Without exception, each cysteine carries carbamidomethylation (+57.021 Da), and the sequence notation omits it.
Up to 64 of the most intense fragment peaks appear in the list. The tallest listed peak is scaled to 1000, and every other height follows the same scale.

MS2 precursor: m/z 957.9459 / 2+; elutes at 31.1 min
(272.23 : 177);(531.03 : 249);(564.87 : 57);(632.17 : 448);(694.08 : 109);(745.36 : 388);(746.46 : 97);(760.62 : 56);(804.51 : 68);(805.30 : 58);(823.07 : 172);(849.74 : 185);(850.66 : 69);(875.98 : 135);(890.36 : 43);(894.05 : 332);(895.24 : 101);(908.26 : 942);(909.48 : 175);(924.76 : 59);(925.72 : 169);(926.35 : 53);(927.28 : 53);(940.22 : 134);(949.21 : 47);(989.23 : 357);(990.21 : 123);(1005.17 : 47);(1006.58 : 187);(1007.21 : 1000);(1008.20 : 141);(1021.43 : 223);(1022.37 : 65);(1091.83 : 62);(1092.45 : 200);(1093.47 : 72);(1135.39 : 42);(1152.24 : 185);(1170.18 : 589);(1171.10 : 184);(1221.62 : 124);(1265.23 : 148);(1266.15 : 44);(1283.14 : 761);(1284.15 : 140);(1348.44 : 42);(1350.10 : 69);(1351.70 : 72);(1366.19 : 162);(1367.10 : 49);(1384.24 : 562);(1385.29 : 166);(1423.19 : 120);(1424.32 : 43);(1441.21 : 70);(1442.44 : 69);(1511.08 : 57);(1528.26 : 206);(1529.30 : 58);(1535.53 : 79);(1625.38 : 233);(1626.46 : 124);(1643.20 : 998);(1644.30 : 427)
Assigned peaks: 272.23 = y2 +PR, 531.03 = y5 +GSD, 632.17 = y6 +T, 745.36 = y7 +L, 908.26 = y8 +Y, 1021.43 = y9 +I, 1092.45 = y10 +A, 1221.62 = y11 +E, 1535.53 = y14 +GQE, 849.74 = y15 2+ +Y, 564.87 = b5, 694.08 = b6 +E, 823.07 = b7 +E, 894.05 = b8 +A, 1007.21 = b9 +I, 1170.18 = b10 +Y, 1283.14 = b11 +L, 1384.24 = b12 +T, 1441.21 = b13 +G, 1528.26 = b14 +S, 890.36 = y8-H2O, 875.98 = b8-H2O, 989.23 = b9-H2O, 1152.24 = b10-H2O, 1265.23 = b11-H2O, 1625.38 = b15-H2O, 746.46 = y7 isotope, 895.24 = b8 isotope, 1008.20 = b9 isotope, 1022.37 = y9 isotope, 1093.47 = y10 isotope, 1171.10 = b10 isotope, 1266.15 = b11-H2O isotope, 1284.15 = b11 isotope, 1385.29 = b12 isotope, 1529.30 = b14 isotope
Peptide: TDYGQEEAIYLTGSDPR
Estimated confidence: confident
Modifications: none
Chemical formula: C82H123N21O32
Share of listed intensity explained: 71%
Protein: Glutamate synthase (NADH) small subunit (C8U37_10540, A0A2T5IMU9)
Protein positions: 346-362
Stretches of unproven order: T1-D2, G4-Q5, P16-R17

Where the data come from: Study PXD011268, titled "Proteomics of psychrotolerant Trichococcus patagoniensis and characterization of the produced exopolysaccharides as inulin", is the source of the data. The sample originates from Trichococcus patagoniensis. The sample: strain: DSM 18806T; material: cells; treatment: growth at 30 °C; extract: French press lysate, in-gel tryptic digest; fraction: gel slice b. Enzymatic digestion was performed using trypsin. The instrument in this experiment was LTQ Orbitrap; ions were fragmented by CID. Expect fragment mass errors of up to 0.5 m/z.